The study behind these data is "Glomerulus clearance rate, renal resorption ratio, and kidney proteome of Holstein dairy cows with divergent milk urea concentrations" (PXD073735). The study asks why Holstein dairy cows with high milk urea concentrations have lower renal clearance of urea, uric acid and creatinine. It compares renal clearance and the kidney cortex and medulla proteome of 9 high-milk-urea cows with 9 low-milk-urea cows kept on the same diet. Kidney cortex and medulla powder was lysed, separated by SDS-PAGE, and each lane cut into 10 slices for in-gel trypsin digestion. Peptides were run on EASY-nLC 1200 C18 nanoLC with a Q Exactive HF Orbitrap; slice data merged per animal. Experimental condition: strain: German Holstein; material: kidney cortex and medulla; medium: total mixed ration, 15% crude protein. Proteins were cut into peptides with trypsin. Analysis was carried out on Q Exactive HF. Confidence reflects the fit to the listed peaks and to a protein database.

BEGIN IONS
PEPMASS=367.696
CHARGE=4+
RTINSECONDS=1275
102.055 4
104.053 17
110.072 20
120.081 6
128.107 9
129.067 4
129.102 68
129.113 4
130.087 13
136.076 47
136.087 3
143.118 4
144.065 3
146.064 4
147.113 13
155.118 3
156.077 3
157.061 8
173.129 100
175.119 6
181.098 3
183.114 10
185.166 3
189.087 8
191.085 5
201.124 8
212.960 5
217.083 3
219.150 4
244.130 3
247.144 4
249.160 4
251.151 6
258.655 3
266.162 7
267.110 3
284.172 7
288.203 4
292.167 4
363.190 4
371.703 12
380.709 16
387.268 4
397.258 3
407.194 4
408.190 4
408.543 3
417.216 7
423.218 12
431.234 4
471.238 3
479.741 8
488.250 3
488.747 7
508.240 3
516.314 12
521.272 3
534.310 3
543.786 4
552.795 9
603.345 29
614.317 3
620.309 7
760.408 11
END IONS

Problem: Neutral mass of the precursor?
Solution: It is 1466.755 Da, since (m/z − 1.00728) × 4 gives that value.

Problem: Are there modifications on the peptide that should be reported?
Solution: None.

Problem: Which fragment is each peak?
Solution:
147.11 y1 +K
284.17 y2 +H
397.26 y3 +L
760.41 y6 +PEH
380.71 y6++
431.23 y7++ +T
488.75 y8++ +D
552.80 y9++ +K
423.22 y10+++ +Y
201.12 b2 +SI
129.10 y1-H2O
130.09 y1-NH3
266.16 y2-H2O
371.70 y6-H2O++
479.74 y8-H2O++
543.79 y9-H2O++
183.11 b2-H2O
173.13 a2
363.19 precursor-H2O++++
189.09 internal DT-CO
217.08 internal DT
244.13 internal KD
251.15 internal HL
267.11 internal EH
292.17 internal YK
407.19 internal YKD
508.24 internal YKDT
102.06 imm(E)
110.07 imm(H)
136.08 imm(Y)

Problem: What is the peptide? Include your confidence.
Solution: SIYKDTPEHLHK
ID confidence: firm
Lower-ranked matches: nothing close